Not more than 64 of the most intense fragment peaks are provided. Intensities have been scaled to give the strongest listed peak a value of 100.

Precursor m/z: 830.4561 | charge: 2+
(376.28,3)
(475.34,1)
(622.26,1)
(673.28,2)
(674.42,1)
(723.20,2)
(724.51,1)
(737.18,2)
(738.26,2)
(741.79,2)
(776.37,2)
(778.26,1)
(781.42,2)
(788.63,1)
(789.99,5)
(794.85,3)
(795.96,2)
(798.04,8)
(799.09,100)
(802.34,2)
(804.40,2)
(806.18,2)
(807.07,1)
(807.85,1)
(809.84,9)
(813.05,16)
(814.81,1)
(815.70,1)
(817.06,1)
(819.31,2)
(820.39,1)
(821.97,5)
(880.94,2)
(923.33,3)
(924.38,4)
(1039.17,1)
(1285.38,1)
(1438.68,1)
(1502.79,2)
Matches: {"(tmt)-SASM(ox)DSLTFVK(tmt)": "strong"}
Calculated monoisotopic mass: 1658.8955 Da | Precursor error: +1.3 ppm | Intensity explained: 5% | Backbone bonds with an ion: 2 of 10 | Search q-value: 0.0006 | Protein's organism: Homo sapiens | Order taken from the database: S1-D5, S6-V10
Fragment annotation: 376.28 y1, 819.31 y5-NH3, 820.39 y5-NH3 isotope, 923.33 y6

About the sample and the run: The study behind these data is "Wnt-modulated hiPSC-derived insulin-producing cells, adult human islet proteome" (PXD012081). Source organism: Homo sapiens. Sample details: run type: fraction series; material: hiPSC-derived pancreatic endocrine cells and adult pancreatic islets (mixed in TMT pool); extract: basic pH reversed-phase peptide fraction. Protease for the digest: trypsin. Instrument: Orbitrap Fusion (fragmentation by CID). Fragment tolerance: 0.5 m/z.